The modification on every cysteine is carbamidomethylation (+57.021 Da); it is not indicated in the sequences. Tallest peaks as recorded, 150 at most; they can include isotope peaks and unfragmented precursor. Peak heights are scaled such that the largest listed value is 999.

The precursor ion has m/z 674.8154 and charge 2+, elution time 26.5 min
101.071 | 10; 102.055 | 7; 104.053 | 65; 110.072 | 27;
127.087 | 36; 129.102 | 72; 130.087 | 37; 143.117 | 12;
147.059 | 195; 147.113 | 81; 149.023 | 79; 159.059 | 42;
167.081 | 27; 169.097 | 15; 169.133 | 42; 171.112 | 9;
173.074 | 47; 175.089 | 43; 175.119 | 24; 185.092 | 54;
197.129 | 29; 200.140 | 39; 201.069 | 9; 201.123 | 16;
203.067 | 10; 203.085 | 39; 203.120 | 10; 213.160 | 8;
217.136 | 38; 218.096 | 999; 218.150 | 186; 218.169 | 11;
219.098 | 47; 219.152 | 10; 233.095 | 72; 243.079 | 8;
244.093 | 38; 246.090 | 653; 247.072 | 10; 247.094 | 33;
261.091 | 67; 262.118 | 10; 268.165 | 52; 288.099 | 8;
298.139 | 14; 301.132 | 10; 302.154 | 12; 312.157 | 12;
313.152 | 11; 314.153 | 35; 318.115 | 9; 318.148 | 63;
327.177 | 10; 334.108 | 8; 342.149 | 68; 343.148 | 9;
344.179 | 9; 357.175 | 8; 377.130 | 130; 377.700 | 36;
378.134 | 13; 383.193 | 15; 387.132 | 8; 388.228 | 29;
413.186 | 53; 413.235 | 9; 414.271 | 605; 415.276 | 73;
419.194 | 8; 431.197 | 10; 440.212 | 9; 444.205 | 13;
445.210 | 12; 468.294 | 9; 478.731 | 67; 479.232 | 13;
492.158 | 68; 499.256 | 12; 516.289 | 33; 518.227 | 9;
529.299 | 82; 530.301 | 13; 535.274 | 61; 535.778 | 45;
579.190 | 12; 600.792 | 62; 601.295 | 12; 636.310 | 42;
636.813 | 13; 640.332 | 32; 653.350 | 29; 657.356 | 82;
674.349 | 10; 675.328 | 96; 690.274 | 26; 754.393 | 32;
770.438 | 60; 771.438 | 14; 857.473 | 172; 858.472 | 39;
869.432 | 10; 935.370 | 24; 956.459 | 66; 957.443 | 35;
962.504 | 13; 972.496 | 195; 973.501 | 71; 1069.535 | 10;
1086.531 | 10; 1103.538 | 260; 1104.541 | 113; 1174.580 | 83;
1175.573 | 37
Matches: {"(carb)-MAMDSLQDPVAK": "85%"}
Theoretical neutral mass: 1347.6163 Da
Assignments:
101.071 immonium Q
104.053 immonium M
129.102 y1-18
130.087 y1-17
143.117 int. VA-28
147.059 a1
147.113 y1
169.133 int. PV-28
171.112 int. VA
175.089 int. AM-28
197.129 int. PV
200.140 y2-18
201.123 y2-17
203.067 int. DS
203.085 int. AM
218.096 a2
218.150 y2
219.098 a2 iso1
219.152 y2 iso1
244.093 int. QD
246.090 b2
247.094 b2 iso1
268.165 int. PVA
312.157 int. DPV
334.108 int. MDS
357.175 int. LQD
377.130 b3
378.134 b3 iso1
383.193 int. DPVA
414.271 y4
415.276 y4 iso1
440.212 int. QDPV
444.205 int. DSLQ
492.158 b4
529.299 y5
530.301 y5 iso1
579.190 b5
640.332 y6-17
657.356 y6
770.438 y7
771.438 y7 iso1
857.473 y8
858.472 y8 iso1
972.496 y9
973.501 y9 iso1
1103.538 y10
1104.541 y10 iso1
1174.580 y11

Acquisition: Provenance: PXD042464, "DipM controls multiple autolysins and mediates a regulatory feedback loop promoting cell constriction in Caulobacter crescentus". Derived from Caulobacter vibrioides. Experimental condition: strain: NA1000 derivative; material: cells; extract: anti-FLAG co-immunoprecipitation after formaldehyde crosslinking. Protease: trypsin. MS/MS on Q Exactive Plus, fragmentation by HCD.